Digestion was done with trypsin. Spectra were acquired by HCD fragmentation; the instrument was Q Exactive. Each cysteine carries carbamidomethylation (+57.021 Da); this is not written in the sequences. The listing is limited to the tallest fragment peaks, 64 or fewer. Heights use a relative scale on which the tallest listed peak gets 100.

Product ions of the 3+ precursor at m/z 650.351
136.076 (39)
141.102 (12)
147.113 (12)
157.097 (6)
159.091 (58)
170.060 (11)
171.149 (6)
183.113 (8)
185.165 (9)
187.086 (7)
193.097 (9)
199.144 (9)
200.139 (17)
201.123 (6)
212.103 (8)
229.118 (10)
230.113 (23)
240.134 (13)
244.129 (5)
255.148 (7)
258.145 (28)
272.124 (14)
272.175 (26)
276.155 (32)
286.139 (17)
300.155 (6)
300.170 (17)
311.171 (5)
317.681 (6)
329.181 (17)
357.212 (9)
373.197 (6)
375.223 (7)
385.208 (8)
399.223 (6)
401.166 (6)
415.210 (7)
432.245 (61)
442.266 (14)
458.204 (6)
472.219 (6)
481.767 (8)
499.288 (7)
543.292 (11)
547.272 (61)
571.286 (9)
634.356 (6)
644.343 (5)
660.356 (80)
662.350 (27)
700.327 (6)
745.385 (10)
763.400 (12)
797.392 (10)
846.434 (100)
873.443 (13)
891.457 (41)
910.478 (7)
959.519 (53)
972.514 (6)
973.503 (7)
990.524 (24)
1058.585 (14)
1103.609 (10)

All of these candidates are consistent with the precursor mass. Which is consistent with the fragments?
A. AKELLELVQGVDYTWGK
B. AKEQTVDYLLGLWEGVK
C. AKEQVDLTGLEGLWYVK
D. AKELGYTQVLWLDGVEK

(D)
A count of matched b and y ions gives 5 for A, 4 for B, 3 for C and 18 for D.

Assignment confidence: 99%
Peak assignments: {"Imm-Y": 136.076, "y1": 147.113, "int. GV": 157.097, "Imm-W": 159.091, "b2-17": 183.113, "b2": 200.139, "int. LD-28": 201.123, "int. TQ-18": 212.103, "int. LD": 229.118, "int. TQ": 230.113, "y2-18": 258.145, "int. DGV": 272.124, "int. LW-28": 272.175, "y2": 276.155, "int. LDG": 286.139, "int. ELG": 300.155, "int. LW": 300.170, "b3-18": 311.171, "b3": 329.181, "y3-18": 357.212, "b7-18^2": 373.197, "y3": 375.223, "int. LDGV": 385.208, "int. DGVE": 401.166, "y7-17^2": 415.210, "y4": 432.245, "b4": 442.266, "int. WLDG": 472.219, "b5": 499.288, "y5": 547.272, "a6": 634.356, "y6": 660.356, "b6": 662.350, "b7-18": 745.385, "b7": 763.400, "y7": 846.434, "b8-18": 873.443, "b8": 891.457, "y8": 959.519, "b9-18": 972.514, "b9-17": 973.503, "b9": 990.524, "y9": 1058.585, "b10": 1103.609}